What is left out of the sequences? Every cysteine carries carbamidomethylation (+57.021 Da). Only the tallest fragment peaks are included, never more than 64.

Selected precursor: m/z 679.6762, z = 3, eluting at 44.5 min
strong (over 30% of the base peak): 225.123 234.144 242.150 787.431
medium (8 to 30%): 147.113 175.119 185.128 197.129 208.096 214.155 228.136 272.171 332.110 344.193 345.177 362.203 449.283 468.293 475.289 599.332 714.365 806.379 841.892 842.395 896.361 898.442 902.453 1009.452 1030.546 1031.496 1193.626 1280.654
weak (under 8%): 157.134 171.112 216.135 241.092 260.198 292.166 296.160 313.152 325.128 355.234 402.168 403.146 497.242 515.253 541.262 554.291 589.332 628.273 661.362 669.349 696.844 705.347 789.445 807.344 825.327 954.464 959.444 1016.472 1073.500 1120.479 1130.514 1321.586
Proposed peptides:
1. LQIASDESYKDPTNIQSK, 0.99
Modified residues: none | Formula: C87H141N23O33 | Precursor error: +0.3 ppm | Matched intensity: 68% | Cleavages seen: 14 of 17 | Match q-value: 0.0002 | Measured neutral mass: 2036.007 Da | Stretches of unproven order: L1-Q2, S5-D6, P12-T13
Identified fragments: 147.113 (y1+); 157.134 (IA-CO internal); 185.128 (IA internal); 214.155 (a2+); 216.135 (y2-H2O+); 225.123 (b2-NH3+); 228.136 (NI internal); 234.144 (y2+); 242.150 (b2+); 292.166 (YK internal); 313.152 (PTN internal); 332.110 (SDE internal); 344.193 (y3-H2O+); 345.177 (y3-NH3+); 355.234 (b3+); 362.203 (y3+); 403.146 (ASDE internal); 475.289 (y4+); 554.291 (PTNIQ internal); 589.332 (y5+); 696.844 (y12-NH3++); 705.347 (y12++); 787.431 (y7+); 806.379 (y14++); 841.892 (y15++); 842.395 (y15++ isotope); 898.442 (y16++); 902.453 (y8+); 1030.546 (y9+); 1193.626 (y10+); 1280.654 (y11+)
Probably co-isolated: GGGGGGGGGMDMPVPR [z=2] - 175.119 (y1+); 272.171 (y2+); 468.293 (y4+); 599.332 (y5+); 714.365 (y6+); 959.444 (y9+); 1130.514 (y12+)

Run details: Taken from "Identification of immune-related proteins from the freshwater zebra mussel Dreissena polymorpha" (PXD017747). Sample origin: Dreissena polymorpha. Proteolysis was carried out with trypsin. Note that the instrument was Q Exactive HF.